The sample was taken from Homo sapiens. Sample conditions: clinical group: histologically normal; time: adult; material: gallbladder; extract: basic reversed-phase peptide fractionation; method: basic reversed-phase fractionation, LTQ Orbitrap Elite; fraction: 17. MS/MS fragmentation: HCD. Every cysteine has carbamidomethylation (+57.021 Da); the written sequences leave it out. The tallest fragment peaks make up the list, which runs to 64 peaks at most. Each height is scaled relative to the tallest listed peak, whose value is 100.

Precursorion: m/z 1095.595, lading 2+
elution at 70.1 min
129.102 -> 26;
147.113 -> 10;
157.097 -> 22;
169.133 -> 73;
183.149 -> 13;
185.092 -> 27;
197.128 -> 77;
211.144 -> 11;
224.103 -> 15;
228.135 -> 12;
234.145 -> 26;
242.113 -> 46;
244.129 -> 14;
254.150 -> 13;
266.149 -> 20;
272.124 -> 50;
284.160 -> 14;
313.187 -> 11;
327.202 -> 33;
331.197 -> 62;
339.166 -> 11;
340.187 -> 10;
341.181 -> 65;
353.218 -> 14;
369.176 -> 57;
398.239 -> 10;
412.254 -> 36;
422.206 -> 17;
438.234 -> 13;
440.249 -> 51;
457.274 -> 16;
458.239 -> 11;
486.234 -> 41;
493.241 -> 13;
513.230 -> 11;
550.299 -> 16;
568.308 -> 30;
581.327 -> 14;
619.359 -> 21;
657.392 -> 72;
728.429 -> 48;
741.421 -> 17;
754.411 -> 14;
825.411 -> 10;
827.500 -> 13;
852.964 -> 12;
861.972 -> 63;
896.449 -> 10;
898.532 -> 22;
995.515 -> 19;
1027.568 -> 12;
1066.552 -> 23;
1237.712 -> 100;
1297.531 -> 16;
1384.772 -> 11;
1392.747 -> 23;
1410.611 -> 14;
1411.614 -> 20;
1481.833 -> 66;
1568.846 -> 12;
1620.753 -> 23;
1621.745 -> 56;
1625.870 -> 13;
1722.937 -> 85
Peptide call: DGVPVPGSPFPLEAVAPTKPSK (99%)
PTMs: none
Theoretical neutral mass: 2189.1732 Da
Taxon: Homo sapiens
Fragment annotation:
129.102 -> 26 [y1-H2O];
147.113 -> 10 [y1];
157.097 -> 22 [int. GV];
169.133 -> 73 [int. VP-CO];
183.149 -> 13 [int. PL-CO];
185.092 -> 27 [int. SP];
197.128 -> 77 [int. VP];
211.144 -> 11 [int. PL];
224.103 -> 15 [int. PGS-H2O];
228.135 -> 12 [?];
234.145 -> 26 [y2];
242.113 -> 46 [int. PGS];
244.129 -> 14 [a3];
254.150 -> 13 [int. GVP];
266.149 -> 20 [?];
272.124 -> 50 [b3];
284.160 -> 14 [?];
313.187 -> 11 [y3-H2O];
327.202 -> 33 [int. PTK];
331.197 -> 62 [y3];
339.166 -> 11 [int. PGSP];
340.187 -> 10 [int. PLE];
341.181 -> 65 [a4];
353.218 -> 14 [int. GVPV];
369.176 -> 57 [b4];
398.239 -> 10 [int. APTK];
412.254 -> 36 [?];
422.206 -> 17 [?];
438.234 -> 13 [int. PVPGS];
440.249 -> 51 [?];
457.274 -> 16 [?];
458.239 -> 11 [?];
486.234 -> 41 [int. PGSPF];
493.241 -> 13 [?];
513.230 -> 11 [?];
550.299 -> 16 [?];
568.308 -> 30 [?];
581.327 -> 14 [int. PLEAVA];
619.359 -> 21 [y12(2+)];
657.392 -> 72 [y6];
728.429 -> 48 [y7];
741.421 -> 17 [y14(2+)];
754.411 -> 14 [?];
825.411 -> 10 [?];
827.500 -> 13 [y8];
852.964 -> 12 [y17-H2O(2+)];
861.972 -> 63 [y17(2+)];
896.449 -> 10 [?];
898.532 -> 22 [y9];
995.515 -> 19 [?];
1027.568 -> 12 [y10];
1066.552 -> 23 [?];
1237.712 -> 100 [y12];
1297.531 -> 16 [?];
1384.772 -> 11 [y13];
1392.747 -> 23 [?];
1410.611 -> 14 [?];
1411.614 -> 20 [?];
1481.833 -> 66 [y14];
1568.846 -> 12 [?];
1620.753 -> 23 [?];
1621.745 -> 56 [?];
1625.870 -> 13 [?];
1722.937 -> 85 [y17]